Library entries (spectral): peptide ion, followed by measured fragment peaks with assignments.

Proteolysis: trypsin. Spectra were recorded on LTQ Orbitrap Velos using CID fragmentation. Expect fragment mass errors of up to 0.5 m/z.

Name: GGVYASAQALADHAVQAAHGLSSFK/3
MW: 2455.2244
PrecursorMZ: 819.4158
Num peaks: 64
420.21 3
448.12 4
517.17 3
572.44 4
638.38 5
670.38 6
688.59 3
694.32 12 y21^3+
734.62 10 b8 or y14^2+
742.83 9
748.72 61 y22^3+
770.15 24 y15^2+
771.08 5
774.90 4
775.52 5 y7
776.38 5
781.56 14 y23^3+
782.30 4
787.57 4 b9-18
789.74 3
798.39 5
801.37 6
802.60 6
805.71 5 b9
807.54 4
862.21 31 y17^2+
863.00 5
900.27 5
910.29 4 b19^2+
916.78 6
917.72 17 y9
918.65 9
919.58 4
926.24 31 y18^2+
927.13 8
942.24 5
943.12 3
944.20 4
961.72 43 y19^2+
962.49 11
995.41 3 b21^2+
996.39 8
1005.29 100 y20^2+
1006.05 27
1007.01 4
1009.91 5
1010.58 3
1015.85 10
1016.63 3
1024.38 71
1025.17 32
1031.85 10 y21-18^2+
1040.78 61 y21^2+
1041.61 18
1045.76 5 y10
1070.74 4
1080.24 8
1088.90 16
1089.62 12
1113.37 6
1114.16 4
1122.30 37 y22^2+
1123.04 11
1146.83 4
Reliability: confident

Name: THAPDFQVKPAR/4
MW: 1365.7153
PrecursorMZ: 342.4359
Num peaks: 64
120.04 8 imm. F
129.02 11
172.13 4
175.10 10 y1
182.12 5
183.19 2
190.14 9
210.08 4
225.70 3
227.38 5
228.17 5
233.49 4
236.20 5
239.15 3 b2
252.46 4
256.19 2
261.67 40 b5^2+
267.15 2
276.80 7
282.60 33 y7^3+
285.77 78 y5^2+
286.74 2
310.18 14 b3
311.25 2
312.31 12
321.28 25
324.17 4
325.43 10
326.20 31 b6-18^2+ or y3-17
327.08 9
330.53 2
331.87 3
333.12 8
333.83 43
334.89 18
335.71 2
349.83 15 y6^2+
353.31 2
370.77 5
376.45 3
377.33 2
381.47 5
390.34 43 b7-18^2+
391.19 3
399.02 10 b7^2+
399.73 4
402.96 2
405.87 9
407.16 5 b4
418.07 4
423.38 100 y7^2+
424.28 5
426.61 2
439.84 7
441.85 2
448.97 3
471.43 10 y4
472.35 4 y4 13C
480.93 22 y8^2+
485.89 6
504.12 5
522.23 19 b5
523.27 4 b5 13C
669.31 3 b6
Reliability: confident

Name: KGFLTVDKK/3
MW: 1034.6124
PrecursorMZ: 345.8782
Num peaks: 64
129.34 16
130.11 5
138.08 11 y2^2+
147.10 4 y1
169.10 4 b2-17
175.14 18
201.14 4
215.13 6
217.11 12
242.35 11
244.13 4
245.15 18 y4^2+
251.30 5
263.75 4
274.11 5
275.22 6 y2
281.22 19
285.08 8
295.73 7 y5^2+
300.90 5
306.24 5
309.19 4
310.23 6
313.09 9
315.04 12
316.09 5
325.55 6
327.49 29
328.33 54
329.17 7
331.07 5
333.24 4 b3
334.26 58
335.41 4
336.69 100
339.25 8
340.02 18 precursor-18^3+
375.27 13
377.20 11
390.31 20 y3
395.24 12
425.51 6
429.30 9
446.19 61 b4
447.33 5 b4 13C
448.28 21
449.28 5
454.35 42 y8^2+
460.54 4
462.26 4
468.82 9
489.37 18 y4
490.33 4 y4 13C
502.41 5
506.30 4
512.31 8
529.31 4
530.32 4
547.34 4 b5
561.39 5
577.36 4
590.42 5 y5
744.46 6
761.53 7 b7
Reliability: confident

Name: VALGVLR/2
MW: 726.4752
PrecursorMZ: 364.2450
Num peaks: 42
143.06 11 a2
171.03 28 b2
175.04 1
239.09 7
243.72 6
249.10 5
250.10 1
277.14 5
278.18 1
279.14 17 y5^2+
284.11 11 b3
288.21 12 y2
289.11 1
306.29 1
336.16 1
341.20 3 b4
343.10 1
346.18 3
347.24 2
348.56 2
349.30 2
354.94 4
355.73 1
387.25 5 y3
406.96 45
407.78 7
415.41 3
432.49 1
440.19 4 b5
444.29 34 y4
451.30 3
478.27 2
480.74 2
488.55 2
514.21 4
515.35 3
553.35 1
557.39 100 y5
558.44 1 y5 13C
575.40 4
576.33 2
628.43 10 y6
Reliability: confident

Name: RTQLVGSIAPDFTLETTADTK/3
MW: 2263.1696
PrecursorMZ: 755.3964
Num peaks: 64
362.95 9
414.39 5
419.29 19
428.31 5 b8^2+
434.26 8 y4
454.99 6
463.89 25 b9^2+
535.26 8 y5
598.37 10 b5
634.51 5 b12-18^2+
636.35 12 y6
643.56 9 b12^2+
655.50 5 b6
658.51 6
661.07 26 y12-18^2+
662.09 4
669.99 100 y12^2+
671.00 4
685.05 11 b13-18^2+
694.14 15 b13^2+
696.23 4
696.94 5
705.53 24 y13^2+
724.48 14 b7-18
725.59 7 b7-18 13C
729.37 5
732.50 8
734.76 5
737.10 12
738.24 14
741.62 33 b14-18^2+
742.46 13
743.59 42
746.16 13
747.18 7
765.34 11 y7
805.81 9 y15^2+ or b15-18^2+
815.13 20 b15^2+
815.97 5
834.17 9 y16^2+
855.54 20 b8
856.65 14 b8 13C
857.74 5
865.60 17 b16^2+
878.52 13 y8
879.56 5 y8 13C
907.16 10 b17-18^2+
916.15 23 b17^2+
926.57 60 b9
927.60 25 b9 13C
933.95 6
942.66 16 b18-18^2+
951.78 21 b18^2+
952.55 5
961.47 5 y9-18
979.56 10 y9
1009.22 17 b19^2+
1022.47 4
1059.71 14 b20^2+
1320.64 10
1321.69 8
1338.67 34 y12
1339.71 18 y12 13C
1409.70 6 y13
Reliability: confident